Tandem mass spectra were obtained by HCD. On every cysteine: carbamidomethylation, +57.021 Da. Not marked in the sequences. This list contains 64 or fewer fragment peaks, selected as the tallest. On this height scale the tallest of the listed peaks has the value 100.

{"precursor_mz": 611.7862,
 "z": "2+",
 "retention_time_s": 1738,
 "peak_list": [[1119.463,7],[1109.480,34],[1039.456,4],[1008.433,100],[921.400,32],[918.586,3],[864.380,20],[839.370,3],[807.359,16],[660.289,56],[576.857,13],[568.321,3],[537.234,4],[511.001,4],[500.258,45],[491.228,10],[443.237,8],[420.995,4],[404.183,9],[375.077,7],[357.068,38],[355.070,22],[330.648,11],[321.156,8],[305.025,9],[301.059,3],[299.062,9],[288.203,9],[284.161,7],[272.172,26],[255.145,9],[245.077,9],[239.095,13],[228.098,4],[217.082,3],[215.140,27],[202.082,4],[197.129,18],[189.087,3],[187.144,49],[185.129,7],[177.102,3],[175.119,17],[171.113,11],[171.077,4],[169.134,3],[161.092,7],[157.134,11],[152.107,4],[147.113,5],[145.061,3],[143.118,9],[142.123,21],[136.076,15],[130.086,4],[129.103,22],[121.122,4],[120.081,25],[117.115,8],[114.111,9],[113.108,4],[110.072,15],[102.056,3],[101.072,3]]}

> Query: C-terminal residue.
Arginine (R).

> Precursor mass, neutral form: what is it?
By the relation M = (m/z − 1.00728) × 2, M is 1221.558 Da.

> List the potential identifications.
ITSGGFCGGNPR
Assignment confidence: 99%

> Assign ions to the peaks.
175.119 = y1 +R, 272.172 = y2 +P, 443.237 = y4 +GN, 500.258 = y5 +G, 660.289 = y6 +C, 330.648 = y6++, 807.359 = y7 +F, 404.183 = y7++, 864.380 = y8 +G, 921.400 = y9 +G, 1008.433 = y10 +S, 1109.480 = y11 +T, 215.140 = b2 +IT, 255.145 = y2-NH3, 197.129 = b2-H2O, 284.161 = b3-H2O, 187.144 = a2, 145.061 = int(SG), 161.092 = int(TS-CO), 171.077 = int(TS-H2O), 189.087 = int(TS), 202.082 = int(SGG), 120.081 = imm. F

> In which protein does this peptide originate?
DENN domain-containing protein 1B (DENND1B, Q6P3S1), residues 406 to 417.

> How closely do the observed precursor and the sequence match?
The calculated m/z is 611.7853, so the error is +1.5 ppm.